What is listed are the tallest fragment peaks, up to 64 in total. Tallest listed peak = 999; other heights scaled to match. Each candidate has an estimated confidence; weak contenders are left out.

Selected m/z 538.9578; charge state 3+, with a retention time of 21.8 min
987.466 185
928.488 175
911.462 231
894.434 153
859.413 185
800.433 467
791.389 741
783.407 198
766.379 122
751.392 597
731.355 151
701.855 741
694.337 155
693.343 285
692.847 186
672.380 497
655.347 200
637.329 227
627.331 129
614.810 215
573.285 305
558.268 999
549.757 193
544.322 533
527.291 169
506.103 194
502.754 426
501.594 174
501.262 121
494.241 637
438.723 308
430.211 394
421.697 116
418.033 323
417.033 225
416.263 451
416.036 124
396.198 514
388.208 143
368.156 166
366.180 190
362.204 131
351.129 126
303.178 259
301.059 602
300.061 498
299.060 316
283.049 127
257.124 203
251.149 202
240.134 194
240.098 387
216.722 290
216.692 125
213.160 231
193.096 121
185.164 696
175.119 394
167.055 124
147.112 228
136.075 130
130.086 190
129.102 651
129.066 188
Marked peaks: y1-H2O+ = 129.102, y1-NH3+ = 130.086, y1+ = 147.112, a2+ = 185.164, b2+ = 213.160, y3+ = 362.204, y12+++ = 501.262, y12+++ M+1 = 501.594, y9++ = 573.285, b10++ = 627.331, y10++ = 637.329, y11-H2O++ = 692.847, y11-NH3++ = 693.343, y11++ = 701.855, y12++ = 751.392
Candidates, best first:
  IVEKHFRDVESQK [secure]
Molecular formula: C71H115N21O22 | Monoisotopic mass: 1613.8526 Da | Intensity explained: 26% | Bonds covered: 6 of 12 | Protein: Protein LSM12 (Lsm12, Q9D0R8) | Residues: 165-177 | Taxon: Mus musculus
Likely interfering peptide: LHHQSQQQQIQQQQLQR/4 at m/z 539.78, with y1+ = 175.119, b2+ = 251.149, y2+ = 303.178, b3+ = 388.208, y3+ = 416.263, y4+ = 544.322, y5+ = 672.380, b6+ = 731.355, y6+ = 800.433, b7+ = 859.413, y7+ = 928.488, b8+ = 987.466

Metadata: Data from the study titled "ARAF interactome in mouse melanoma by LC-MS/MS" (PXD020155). The biological source of the sample is Mus musculus. Sample conditions: strain: NRAS-mutated mouse melanoma cells; material: cultured melanoma cells; medium: HAM F-12 with 10% fetal bovine serum; extract: anti-ARAF immunoprecipitation, on-bead tryptic digest. enzyme=trypsin. Precursors were fragmented using HCD; instrument: Q Exactive HF-X.